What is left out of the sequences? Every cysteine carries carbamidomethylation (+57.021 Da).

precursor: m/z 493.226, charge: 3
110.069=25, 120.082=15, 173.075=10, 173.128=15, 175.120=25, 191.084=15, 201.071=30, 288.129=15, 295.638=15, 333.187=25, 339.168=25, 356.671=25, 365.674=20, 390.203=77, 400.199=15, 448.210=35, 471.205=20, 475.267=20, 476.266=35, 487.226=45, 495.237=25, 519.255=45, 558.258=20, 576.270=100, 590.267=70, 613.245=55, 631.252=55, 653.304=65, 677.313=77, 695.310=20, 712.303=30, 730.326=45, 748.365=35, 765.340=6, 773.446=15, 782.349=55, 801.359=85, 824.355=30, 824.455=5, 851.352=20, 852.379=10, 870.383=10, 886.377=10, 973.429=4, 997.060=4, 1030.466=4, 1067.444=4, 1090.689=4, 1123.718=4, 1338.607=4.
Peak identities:
y1 +R: 175.120
y4 +TGD: 448.210
y5 +A: 519.255
y6 +G: 576.270
y7 +T: 677.313
y7 2+: 339.168
y8 +A: 748.365
b6: 631.252
b7 +V: 730.326
b8 +A: 801.359
b11 +TGA: 1030.466
y6-H2O: 558.258
y8-H2O 2+: 365.674
b6-H2O: 613.245
b7-H2O: 712.303
b10-H2O 2+: 471.205
precursor-H2O 3+: 487.226
immonium H: 110.069
Best hit: HTSMSSVATGATGDR (0.99)
Mods: none
Backbone bonds with an ion: 7 of 14
Residues whose order the peaks leave open: H1-S6, T12-D14

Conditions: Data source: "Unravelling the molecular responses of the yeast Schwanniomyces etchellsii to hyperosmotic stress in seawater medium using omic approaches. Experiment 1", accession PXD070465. Experimental condition: organism: Schwanniomyces etchellsii; strain: CECT 11406; material: yeast cells. Peptides were produced with trypsin as the protease. Instrument of acquisition: TripleTOF 6600+.